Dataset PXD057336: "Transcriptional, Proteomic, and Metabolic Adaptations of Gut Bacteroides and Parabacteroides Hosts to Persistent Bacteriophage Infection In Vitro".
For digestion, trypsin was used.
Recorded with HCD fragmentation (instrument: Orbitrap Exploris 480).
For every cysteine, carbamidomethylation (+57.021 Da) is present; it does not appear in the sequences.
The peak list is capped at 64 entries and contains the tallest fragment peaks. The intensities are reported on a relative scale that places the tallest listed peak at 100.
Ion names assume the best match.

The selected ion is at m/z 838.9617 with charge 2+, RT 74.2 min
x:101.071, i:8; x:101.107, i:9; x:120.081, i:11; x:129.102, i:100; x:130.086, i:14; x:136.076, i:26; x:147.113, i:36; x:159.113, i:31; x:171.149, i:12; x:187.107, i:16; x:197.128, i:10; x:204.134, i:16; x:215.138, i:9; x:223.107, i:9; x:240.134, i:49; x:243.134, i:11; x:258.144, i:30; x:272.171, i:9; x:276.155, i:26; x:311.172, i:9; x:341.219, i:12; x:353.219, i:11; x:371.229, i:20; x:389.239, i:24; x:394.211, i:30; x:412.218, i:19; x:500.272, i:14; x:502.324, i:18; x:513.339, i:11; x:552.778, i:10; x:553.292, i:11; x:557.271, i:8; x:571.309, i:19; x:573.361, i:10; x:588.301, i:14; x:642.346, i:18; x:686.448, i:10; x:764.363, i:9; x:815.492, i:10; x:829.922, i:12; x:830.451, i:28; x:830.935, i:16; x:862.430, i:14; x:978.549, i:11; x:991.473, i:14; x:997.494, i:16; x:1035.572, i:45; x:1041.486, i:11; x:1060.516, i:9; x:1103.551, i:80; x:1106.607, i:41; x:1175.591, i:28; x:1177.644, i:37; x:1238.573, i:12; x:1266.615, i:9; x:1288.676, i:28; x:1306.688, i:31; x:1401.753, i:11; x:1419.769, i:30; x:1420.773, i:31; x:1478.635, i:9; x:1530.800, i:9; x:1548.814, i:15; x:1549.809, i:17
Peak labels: y1+ 147.11, y2+ 276.16, y3+ 389.24, y4+ 502.32, y5+ 573.36, y6+ 686.45, y7+ 815.49, y8+ 978.55, y9+ 1035.57, y10+ 1106.61, y11+ 1177.64, y12+ 1306.69, y13+ 1419.77, y14+ 1548.81, b2+ 258.14, b3+ 371.23, b4+ 500.27, b5+ 571.31, b6+ 642.35, b8+ 862.43, b9+ 991.47, b10++ 552.78, b11+ 1175.59, b11++ 588.30, b12+ 1288.68, b13+ 1401.75, b14+ 1530.80, y1-H2O+ 129.10, y1-NH3+ 130.09, b2-H2O+ 240.13, b3-H2O+ 353.22, a1+ 101.11, precursor-NH3++ 830.45, int(EI-CO) 215.14, int(EI) 243.13, Imm-Y 136.08, y13+ M+1 1420.77, y14+ M+1 1549.81
Peptide matches:
- KEIEAAGYELALLEK, 0.99
PTMs: none
Formula: C76H125N17O25
Theoretical neutral mass: 1675.9033 Da
Error: +3.3 ppm
Bonds covered: 14 of 14
Precursor neutral mass: 1675.909 Da
Residues whose order the peaks leave open: none